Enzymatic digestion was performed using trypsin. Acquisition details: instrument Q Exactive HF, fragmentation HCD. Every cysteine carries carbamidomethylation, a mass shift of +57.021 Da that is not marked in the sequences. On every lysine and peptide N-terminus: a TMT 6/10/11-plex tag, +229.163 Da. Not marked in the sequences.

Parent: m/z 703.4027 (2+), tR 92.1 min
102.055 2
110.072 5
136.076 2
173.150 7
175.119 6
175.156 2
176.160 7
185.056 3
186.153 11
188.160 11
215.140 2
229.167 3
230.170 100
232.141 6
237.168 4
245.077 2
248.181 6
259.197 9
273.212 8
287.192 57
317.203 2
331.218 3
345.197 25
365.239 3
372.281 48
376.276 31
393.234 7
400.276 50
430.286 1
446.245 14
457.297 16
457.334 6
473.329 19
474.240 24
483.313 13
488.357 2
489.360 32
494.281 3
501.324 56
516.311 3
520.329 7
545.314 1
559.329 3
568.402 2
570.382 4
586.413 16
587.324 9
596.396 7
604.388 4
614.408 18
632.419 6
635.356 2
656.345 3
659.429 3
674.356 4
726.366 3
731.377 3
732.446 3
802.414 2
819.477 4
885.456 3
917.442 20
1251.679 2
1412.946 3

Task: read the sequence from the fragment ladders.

The precursor has m/z 703.4027 and charge 2+, which gives a neutral mass of 1404.791 Da.

y ladder, read from the C-terminal end, beginning with water plus a proton (19.018):
y1 376.276: +357.258 = K(+229.16)
y2 489.360: +113.084 = L/I
y3 604.388: +115.028 = D
y? 732.446: +128.058 = tentatively Q, or A + G, order unknown
y? 819.477: +87.031 = S
Step from the last y ion to MH+: 586.32 = an open gap

b ladder, starting at 1.007 for a proton, read from the N-terminus:
b1 345.197: +344.190 = D with the terminal +229.16
b2 474.240: +129.043 = E
b3 587.324: +113.084 = L/I
b4 674.356: +87.032 = S
b5 731.377: +57.021 = G
b6 802.414: +71.037 = A
b7 917.442: +115.028 = D
What is left from the last b ion to MH+ less water: 470.35 = tentatively K(+229.16) + L/I, order unknown

The sequence assigned to this spectrum is DELSGADIK, and its computed mass is 1404.787 Da. These steps cannot tell L from I.

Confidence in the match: very strong
Assigned peaks: 102.06 = imm(E) | 230.17 = tag ion | 317.20 = a1 | 345.20 = b1 | 376.28 = y1 | 446.25 = a2 | 474.24 = b2 | 489.36 = y2 | 559.33 = a3 | 587.32 = b3 | 604.39 = y3 | 656.35 = b4-H2O | 674.36 = b4 | 731.38 = b5 | 732.45 = y5 | 802.41 = b6 | 819.48 = y6 | 917.44 = b7